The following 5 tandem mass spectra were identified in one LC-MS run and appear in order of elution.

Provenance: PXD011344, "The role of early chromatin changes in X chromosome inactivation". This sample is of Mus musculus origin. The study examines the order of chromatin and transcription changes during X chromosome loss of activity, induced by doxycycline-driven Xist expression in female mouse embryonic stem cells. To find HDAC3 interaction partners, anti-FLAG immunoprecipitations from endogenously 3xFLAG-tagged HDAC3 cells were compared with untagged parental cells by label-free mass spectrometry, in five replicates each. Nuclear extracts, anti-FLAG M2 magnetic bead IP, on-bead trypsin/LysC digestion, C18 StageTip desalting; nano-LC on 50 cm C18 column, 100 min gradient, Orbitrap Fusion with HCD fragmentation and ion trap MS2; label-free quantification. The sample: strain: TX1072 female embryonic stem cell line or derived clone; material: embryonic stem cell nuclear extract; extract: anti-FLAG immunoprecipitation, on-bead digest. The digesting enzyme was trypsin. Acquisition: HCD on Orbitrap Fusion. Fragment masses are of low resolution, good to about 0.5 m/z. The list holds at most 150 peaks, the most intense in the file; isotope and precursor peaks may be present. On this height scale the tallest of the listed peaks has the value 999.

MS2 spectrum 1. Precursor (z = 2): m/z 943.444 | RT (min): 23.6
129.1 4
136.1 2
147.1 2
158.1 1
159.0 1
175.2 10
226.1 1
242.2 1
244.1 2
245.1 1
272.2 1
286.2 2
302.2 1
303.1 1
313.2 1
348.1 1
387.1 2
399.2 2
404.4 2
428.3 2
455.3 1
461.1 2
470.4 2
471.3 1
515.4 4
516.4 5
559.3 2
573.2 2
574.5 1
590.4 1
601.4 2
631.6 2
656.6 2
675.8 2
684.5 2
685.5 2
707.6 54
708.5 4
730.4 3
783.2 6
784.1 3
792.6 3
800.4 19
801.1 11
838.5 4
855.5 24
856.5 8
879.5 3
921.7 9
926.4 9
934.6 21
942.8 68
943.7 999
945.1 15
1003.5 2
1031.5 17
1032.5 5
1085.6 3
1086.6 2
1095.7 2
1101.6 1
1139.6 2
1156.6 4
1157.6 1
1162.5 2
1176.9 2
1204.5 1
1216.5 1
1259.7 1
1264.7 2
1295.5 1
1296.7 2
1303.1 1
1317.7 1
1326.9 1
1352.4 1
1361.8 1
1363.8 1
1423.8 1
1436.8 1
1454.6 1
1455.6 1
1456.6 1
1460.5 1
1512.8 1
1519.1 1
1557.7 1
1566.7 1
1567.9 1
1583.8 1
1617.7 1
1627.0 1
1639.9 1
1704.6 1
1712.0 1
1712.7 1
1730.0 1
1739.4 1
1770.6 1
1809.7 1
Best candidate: GGGDADTRATEPPAWTGAR
Assignment confidence: high
Molecular formula: C78H120N26O29
Calculated mass: 1884.8715 Da
Source protein: Serine/threonine-protein phosphatase PGAM5, mitochondrial (Pgam5, Q8BX10)
Organism: Mus musculus
Order not fixed by the main ion series: G1-D4, A5-D6, T7-R8, T10-E11, P12-A14, G17-A18
Peak identities:
ion	m/z
y1	175.2
y3	303.1
y4	404.4
y5	590.4
y8	855.5
y10	1085.6
y11	1156.6
y13 2+	707.6
y15 2+	800.4
b8	730.4
b11	1031.5
b11 2+	516.4
b14	1296.7
y1-NH3	158.1
y3-NH3	286.2
y5-NH3	573.2
y8-NH3	838.5
y11-NH3	1139.6
b6-H2O	455.3
a11	1003.5
precursor-H2O 2+	934.6
imm. W	159.0
y8 isotope	856.5
b11 isotope	1032.5
y10 isotope	1086.6
y11 isotope	1157.6

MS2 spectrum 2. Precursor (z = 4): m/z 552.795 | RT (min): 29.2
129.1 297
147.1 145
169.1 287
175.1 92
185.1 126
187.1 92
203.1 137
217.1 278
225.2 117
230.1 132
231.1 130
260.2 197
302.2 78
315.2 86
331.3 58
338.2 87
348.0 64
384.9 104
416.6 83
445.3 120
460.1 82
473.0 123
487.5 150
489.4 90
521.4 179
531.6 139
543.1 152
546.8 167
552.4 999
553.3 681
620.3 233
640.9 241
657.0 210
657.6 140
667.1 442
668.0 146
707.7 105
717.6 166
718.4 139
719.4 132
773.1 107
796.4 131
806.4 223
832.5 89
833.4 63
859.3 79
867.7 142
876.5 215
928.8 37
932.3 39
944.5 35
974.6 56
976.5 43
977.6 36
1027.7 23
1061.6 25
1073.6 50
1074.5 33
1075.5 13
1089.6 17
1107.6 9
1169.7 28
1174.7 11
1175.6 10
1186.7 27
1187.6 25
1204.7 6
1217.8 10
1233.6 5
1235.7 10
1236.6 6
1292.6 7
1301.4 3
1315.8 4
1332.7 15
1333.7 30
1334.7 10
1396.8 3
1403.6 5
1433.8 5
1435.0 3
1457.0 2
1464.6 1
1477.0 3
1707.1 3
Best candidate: LMTEATQTPSSSKKPVFDLK
Assignment confidence: high
Molecular formula: C97H162N24O32S
Calculated mass: 2207.1508 Da
Source protein: Nucleolar and spindle-associated protein 1 (Nusap1, Q9ERH4)
Organism: Mus musculus
Order not fixed by the main ion series: L1-T3, A5-T6, K13-D18
Peak identities:
ion	m/z
y1	147.1
y2	260.2
y8	974.6
y9	1061.6
y9 2+	531.6
y11	1235.7
y12	1332.7
y12 2+	667.1
y12 3+	445.3
y13	1433.8
y13 2+	717.6
y14 3+	521.4
y16 2+	867.7
y17 2+	932.3
b8	876.5
y1-H2O	129.1
y11-H2O	1217.8
a2	217.1
y11 isotope	1236.6
y13 isotope	1435.0

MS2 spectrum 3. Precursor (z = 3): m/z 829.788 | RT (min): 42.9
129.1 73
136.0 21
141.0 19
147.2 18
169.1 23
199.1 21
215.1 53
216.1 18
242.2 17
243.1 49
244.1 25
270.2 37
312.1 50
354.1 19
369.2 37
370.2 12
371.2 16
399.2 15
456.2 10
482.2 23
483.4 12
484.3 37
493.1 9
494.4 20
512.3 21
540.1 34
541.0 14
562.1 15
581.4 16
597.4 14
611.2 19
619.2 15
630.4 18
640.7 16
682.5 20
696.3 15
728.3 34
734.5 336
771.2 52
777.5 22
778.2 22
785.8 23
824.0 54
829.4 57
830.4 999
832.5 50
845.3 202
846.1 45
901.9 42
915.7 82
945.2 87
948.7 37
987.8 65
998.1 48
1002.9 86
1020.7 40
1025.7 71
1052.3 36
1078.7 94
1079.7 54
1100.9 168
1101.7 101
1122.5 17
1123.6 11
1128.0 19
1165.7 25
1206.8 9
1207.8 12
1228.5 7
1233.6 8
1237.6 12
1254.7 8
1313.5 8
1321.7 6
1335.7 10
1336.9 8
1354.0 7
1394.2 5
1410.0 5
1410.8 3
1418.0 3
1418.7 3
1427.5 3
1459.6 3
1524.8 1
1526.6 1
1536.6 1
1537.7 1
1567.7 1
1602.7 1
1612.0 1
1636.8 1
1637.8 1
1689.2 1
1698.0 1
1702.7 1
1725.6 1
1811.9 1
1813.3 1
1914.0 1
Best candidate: ASEPVDSLPQKEKPGLETVLPPR
Assignment confidence: high
Molecular formula: C110H183N29O36
Calculated mass: 2486.3381 Da
Source protein: Protein Shroom4 (Shroom4, Q1W617)
Organism: Mus musculus
Order not fixed by the main ion series: A1-E3, D6-S7, P9-K11, P14-E17, P21-R23
Peak identities:
ion	m/z
y3	369.2
y4	482.2
y5	581.4
y6	682.5
y10	1078.7
y10 2+	540.1
y11	1206.8
y12	1335.7
y15 2+	845.3
y16 2+	901.9
y18 2+	1002.9
y19 2+	1052.3
y20 2+	1100.9
y20 3+	734.5
b5	484.3
y20-H2O 3+	728.3
b2-H2O	141.0
b3-H2O	270.2
a5	456.2
y17 2+ or b18-H2O 2+	945.2
precursor-H2O 3+	824.0
y3 isotope	370.2
y10 isotope	1079.7
y12 isotope	1336.9

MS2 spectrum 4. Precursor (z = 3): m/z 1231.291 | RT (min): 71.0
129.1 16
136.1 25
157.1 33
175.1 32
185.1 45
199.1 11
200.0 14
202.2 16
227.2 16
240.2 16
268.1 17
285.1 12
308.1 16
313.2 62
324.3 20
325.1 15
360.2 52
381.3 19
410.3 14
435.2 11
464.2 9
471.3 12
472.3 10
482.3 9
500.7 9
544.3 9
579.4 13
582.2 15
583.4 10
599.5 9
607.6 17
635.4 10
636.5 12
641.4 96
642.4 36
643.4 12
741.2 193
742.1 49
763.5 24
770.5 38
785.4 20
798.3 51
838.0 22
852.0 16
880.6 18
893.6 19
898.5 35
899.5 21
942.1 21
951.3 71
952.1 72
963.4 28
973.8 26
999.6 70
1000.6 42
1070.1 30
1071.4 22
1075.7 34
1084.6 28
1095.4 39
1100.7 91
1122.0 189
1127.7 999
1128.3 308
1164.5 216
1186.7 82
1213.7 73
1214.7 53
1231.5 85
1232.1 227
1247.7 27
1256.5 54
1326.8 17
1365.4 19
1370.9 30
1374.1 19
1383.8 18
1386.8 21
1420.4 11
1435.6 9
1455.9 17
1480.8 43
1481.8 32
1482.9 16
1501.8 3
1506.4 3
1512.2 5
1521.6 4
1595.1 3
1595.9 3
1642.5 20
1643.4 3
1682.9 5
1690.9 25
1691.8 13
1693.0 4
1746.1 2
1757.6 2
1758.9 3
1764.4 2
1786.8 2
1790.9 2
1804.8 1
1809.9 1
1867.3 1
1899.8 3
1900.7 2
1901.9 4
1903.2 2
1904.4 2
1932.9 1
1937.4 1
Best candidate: LAQPPEFYEEAKLDDTSYNPGLLTTQEPAIGKR
Assignment confidence: high
Molecular formula: C165H255N41O55
Calculated mass: 3690.8417 Da
Source protein: Junctional cadherin 5-associated protein (Jcad, Q5DTX6)
Organism: Mus musculus
Order not fixed by the main ion series: L1-A2, P4-E9, E10-D15, T16-N19, P20-L22, P28-I30, G31-K32
Peak identities:
ion	m/z
y1	175.1
y3	360.2
y6	641.4
y7	770.5
y8	898.5
y9	999.6
y10	1100.7
y11	1213.7
y14	1480.8
y14 2+	741.2
y18 2+	973.8
y30 3+	1127.7
b2	185.1
b3	313.2
b9	1075.7
b12-NH3	1386.8
imm. Y	136.1
y6 isotope	642.4
y8 isotope	899.5
y9 isotope	1000.6
y11 isotope	1214.7
y14 isotope	1481.8

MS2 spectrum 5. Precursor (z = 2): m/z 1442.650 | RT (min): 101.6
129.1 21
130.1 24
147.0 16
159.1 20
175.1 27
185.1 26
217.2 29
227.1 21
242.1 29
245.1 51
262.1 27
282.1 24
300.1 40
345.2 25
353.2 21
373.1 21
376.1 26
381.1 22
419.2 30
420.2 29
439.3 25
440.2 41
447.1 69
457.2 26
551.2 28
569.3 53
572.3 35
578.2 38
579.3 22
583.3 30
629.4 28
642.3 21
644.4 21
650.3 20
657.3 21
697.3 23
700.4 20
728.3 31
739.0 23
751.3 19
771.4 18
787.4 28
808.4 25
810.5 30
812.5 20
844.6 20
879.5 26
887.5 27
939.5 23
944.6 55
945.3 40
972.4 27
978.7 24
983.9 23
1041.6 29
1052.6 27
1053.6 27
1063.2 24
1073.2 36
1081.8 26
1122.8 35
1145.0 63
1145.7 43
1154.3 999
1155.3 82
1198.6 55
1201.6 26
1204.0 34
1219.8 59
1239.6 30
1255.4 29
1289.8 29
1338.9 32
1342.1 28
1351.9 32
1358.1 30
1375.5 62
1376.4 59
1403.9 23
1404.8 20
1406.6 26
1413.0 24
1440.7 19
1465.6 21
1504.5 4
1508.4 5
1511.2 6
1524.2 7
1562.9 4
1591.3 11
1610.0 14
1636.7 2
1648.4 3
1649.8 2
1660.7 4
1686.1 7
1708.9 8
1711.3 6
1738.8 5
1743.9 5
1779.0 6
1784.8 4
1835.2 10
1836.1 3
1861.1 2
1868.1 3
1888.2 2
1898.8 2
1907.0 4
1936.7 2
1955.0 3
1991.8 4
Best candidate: SDPFMPPSASEPLSTTWNELNYMGGR
Assignment confidence: fairly high
Molecular formula: C126H186N32O42S2
Calculated mass: 2883.2844 Da
Source protein: A-kinase anchor protein 8 (Akap8, Q9DBR0)
Organism: Mus musculus
Order not fixed by the main ion series: S1-P3, P6-T16, Y22-R26
Peak identities:
ion	m/z
y5	583.3
y6	697.3
y7	810.5
y8	939.5
y9	1053.6
y10	1239.6
y21 2+	1154.3
y22 2+	1219.8
b3	300.1
b4	447.1
b5	578.2
b2-H2O	185.1
b3-H2O	282.1
b6-H2O	657.3
a4	419.2
imm. W	159.1